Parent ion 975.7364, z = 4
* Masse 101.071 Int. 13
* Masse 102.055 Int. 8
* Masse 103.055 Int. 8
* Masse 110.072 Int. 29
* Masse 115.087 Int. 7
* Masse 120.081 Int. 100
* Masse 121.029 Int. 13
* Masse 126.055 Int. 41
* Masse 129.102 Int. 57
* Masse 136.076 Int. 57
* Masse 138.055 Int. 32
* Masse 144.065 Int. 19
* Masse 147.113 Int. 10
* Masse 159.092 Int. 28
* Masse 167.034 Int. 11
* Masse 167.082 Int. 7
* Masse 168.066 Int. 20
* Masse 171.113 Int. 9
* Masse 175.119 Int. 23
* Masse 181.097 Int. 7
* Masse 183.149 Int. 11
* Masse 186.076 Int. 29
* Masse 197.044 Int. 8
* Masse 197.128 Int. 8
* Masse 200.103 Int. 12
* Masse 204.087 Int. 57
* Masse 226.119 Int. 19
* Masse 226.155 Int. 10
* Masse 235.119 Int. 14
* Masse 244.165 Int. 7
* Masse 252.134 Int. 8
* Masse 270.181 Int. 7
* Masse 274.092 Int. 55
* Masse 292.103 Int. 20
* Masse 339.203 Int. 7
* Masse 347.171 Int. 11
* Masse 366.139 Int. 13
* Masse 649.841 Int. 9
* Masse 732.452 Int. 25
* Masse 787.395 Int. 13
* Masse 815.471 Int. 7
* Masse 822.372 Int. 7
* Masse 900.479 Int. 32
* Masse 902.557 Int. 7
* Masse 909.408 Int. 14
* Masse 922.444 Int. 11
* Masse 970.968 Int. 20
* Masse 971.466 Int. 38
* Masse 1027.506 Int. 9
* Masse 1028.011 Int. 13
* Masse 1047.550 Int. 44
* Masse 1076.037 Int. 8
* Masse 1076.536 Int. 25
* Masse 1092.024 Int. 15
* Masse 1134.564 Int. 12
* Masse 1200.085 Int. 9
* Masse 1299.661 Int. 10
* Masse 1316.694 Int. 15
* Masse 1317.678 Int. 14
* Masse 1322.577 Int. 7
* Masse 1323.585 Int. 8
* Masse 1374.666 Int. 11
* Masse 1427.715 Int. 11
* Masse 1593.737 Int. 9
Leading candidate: DSRVDTILFPTAWMNVLPHLSAIEFHSAWAMGMR
Certainty: strong, 90%
Formula: C177H267N47O47S3
Monoisotopic mass: 3898.9110 Da
Error: +1.4 ppm
Share of listed intensity explained: 38%
Cleavages seen: 13 of 33
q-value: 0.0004
Neutral mass: 3898.916 Da
Explained peaks: 102.055 immonium E, 110.072 immonium H, 120.081 immonium F, 159.092 immonium W, 175.119 y1, 649.841 b12-18^2+, 787.395 b7, 822.372 y7, 900.479 b8, 909.408 y8, 922.444 y16^2+, 970.968 y17^2+, 971.466 prec-17^4+, 1027.506 y18^2+, 1028.011 y18^2+ M+1, 1047.550 b9, 1299.661 b12-17, 1316.694 b12, 1322.577 y11, 1323.585 y11 M+1, 1427.715 b25^2+, 1593.737 y14

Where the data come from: For digestion, trypsin was used. Note that the instrument was Q Exactive HF-X.